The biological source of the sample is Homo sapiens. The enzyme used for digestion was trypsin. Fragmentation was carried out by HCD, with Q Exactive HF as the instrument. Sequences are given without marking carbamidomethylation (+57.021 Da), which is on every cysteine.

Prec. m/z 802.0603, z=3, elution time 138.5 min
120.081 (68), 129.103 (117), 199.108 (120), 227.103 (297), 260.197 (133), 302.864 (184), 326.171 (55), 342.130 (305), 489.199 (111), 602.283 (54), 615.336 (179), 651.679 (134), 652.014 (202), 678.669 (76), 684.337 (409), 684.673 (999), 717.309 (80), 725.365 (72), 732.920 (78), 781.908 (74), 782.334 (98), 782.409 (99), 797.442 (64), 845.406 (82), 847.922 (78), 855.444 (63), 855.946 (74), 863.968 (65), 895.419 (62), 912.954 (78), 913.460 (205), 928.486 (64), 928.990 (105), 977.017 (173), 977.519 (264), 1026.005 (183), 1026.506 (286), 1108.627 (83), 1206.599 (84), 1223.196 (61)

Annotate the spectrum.
Imm-F	120.081
y1-H2O	129.103
y2	260.197
a3	326.171
int(PED)	342.130
int(PEDF)	489.199
int(PEDFL)	602.283
y5	615.336
y17^3	684.337
int(PEDFLD)	717.309
y12^2	725.365
y13-H3PO4^2	732.920
y13^2	781.908
y6	782.334
y13^2 iso1	782.409
y7-H3PO4	797.442
y14^2	855.444
y14^2 iso1	855.946
y15-H3PO4^2	863.968
y7	895.419
y15^2	912.954
y16-H3PO4^2	928.486
y16-H3PO4^2 iso1	928.990
y17-H3PO4^2	977.017
y17-H3PO4^2 iso1	977.519
y17^2	1026.005
y17^2 iso1	1026.506
y10-H3PO4	1108.627
y10	1206.599

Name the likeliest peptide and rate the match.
{"[Gln->pyro-Glu]-QEIPEDFLDKPTLLS[Phospho]PEELK": "99%"}